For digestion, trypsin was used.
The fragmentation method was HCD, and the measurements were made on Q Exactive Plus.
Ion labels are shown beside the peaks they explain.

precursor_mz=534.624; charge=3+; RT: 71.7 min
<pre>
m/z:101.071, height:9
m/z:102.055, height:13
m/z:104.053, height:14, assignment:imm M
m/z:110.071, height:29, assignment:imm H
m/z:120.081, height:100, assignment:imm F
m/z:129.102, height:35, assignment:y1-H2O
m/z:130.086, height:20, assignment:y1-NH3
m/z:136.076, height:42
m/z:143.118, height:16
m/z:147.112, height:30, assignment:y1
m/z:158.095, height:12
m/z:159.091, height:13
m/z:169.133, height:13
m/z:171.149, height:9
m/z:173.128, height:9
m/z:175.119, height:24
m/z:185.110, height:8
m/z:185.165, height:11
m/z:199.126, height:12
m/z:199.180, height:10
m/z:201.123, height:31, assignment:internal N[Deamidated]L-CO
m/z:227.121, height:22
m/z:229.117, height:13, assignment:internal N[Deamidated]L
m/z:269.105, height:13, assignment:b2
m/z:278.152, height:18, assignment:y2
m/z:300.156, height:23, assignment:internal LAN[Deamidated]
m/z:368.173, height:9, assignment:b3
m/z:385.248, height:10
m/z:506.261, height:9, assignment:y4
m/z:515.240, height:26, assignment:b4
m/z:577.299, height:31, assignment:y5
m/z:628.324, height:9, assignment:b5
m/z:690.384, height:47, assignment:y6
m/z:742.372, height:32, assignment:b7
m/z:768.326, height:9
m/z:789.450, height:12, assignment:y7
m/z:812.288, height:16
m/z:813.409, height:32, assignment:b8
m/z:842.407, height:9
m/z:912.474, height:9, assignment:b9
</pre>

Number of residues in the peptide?
15 amino acid residues.

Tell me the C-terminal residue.
That is lysine (K).

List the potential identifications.
  HMVFLGGAVLAN[Deamidated]LMK | 0.95

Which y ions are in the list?
y1, y2, y4, y5, y6 and y7.

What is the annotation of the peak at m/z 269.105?
m/z 269.105 is assigned as b2, that is, the first 2 residues (HM), charge 1+.